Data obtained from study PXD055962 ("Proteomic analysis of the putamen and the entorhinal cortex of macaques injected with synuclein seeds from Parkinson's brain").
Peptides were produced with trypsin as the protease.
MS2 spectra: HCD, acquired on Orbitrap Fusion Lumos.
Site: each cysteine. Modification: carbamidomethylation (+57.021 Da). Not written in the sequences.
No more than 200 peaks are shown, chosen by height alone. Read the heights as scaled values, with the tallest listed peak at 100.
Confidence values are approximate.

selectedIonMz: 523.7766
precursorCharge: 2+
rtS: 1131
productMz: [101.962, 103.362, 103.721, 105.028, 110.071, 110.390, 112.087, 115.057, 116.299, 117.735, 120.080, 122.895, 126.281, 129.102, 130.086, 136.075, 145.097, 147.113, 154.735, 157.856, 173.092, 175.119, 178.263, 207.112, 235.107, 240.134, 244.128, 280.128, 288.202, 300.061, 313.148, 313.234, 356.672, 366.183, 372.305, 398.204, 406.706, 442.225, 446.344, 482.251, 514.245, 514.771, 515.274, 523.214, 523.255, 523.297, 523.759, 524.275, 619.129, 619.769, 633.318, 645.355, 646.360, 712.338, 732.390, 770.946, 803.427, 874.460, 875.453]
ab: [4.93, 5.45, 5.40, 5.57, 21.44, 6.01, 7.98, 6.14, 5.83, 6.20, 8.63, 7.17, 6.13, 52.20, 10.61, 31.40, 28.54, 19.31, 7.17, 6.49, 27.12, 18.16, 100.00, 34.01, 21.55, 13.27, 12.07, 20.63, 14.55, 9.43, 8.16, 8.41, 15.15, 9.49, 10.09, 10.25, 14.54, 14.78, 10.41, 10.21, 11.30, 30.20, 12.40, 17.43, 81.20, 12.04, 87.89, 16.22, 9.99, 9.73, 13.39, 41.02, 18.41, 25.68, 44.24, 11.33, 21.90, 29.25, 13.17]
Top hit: TAASAPTNVSK (prob. 0.90)
Cleavages seen: 4 of 10; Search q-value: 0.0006; Protein: RALBP1 associated Eps domain containing 1 (REPS1, A0A2I3M7A2); Position in protein: 681-691; Observed mass: 1045.539 Da
Peak identities:
mz,ion
147.113,y1
645.355,y6
803.427,y8
874.460,y9
173.092,b2
244.128,b3
129.102,y1-H2O
130.086,y1-NH3
313.148,b4-H2O
145.097,a2
514.771,precursor-H2O(2+)
515.274,precursor-H2O(2+) M+1
646.360,y6 M+1